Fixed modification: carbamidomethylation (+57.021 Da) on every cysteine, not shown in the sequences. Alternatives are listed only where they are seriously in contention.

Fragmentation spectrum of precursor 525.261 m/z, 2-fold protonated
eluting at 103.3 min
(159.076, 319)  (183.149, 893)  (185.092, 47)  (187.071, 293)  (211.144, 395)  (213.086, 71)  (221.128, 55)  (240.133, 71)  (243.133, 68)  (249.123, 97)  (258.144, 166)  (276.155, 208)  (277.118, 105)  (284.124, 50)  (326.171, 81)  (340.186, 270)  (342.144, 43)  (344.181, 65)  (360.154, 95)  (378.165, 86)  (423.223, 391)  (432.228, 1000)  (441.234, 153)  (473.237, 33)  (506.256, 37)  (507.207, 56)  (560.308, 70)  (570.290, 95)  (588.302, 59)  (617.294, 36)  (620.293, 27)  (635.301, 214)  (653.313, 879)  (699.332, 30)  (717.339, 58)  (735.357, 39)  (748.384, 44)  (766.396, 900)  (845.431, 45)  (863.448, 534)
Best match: ADPLETFEK (prob. 0.99)
Mods: none
Elemental formula: C47H72N10O17
Theoretical neutral mass: 1048.5077 Da
Explained intensity: 95%
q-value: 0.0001
From protein: Small ribosomal subunit protein uS7 (rpsG, Q9HWD1)
Protein positions: 56-64
Measured neutral mass: 1048.507 Da
Order not fixed by the main ion series: A1-D2, E5-T6, E8-K9
Fragment annotation:
159.076  a2
183.149  int(PL-CO)
185.092  int(DP-CO)
187.071  b2
211.144  int(PL)
213.086  int(DP)
221.128  int(TF-CO)
243.133  int(LE)
249.123  int(TF)
258.144  y2-H2O
276.155  y2
277.118  int(FE)
284.124  b3
326.171  int(DPL)
340.186  int(PLE)
344.181  int(LET)
360.154  int(ETF-H2O)
378.165  int(ETF)
423.223  y3
432.228  y7++
441.234  int(PLET)
506.256  y4-H2O
507.207  int(ETFE)
588.302  int(PLETF)
635.301  y5-H2O
653.313  y5
717.339  int(PLETFE)
748.384  y6-H2O
766.396  y6
845.431  y7-H2O
863.448  y7

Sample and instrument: The origin of the sample is Pseudomonas aeruginosa PAO1. The protease here was trypsin. Measured on Q Exactive.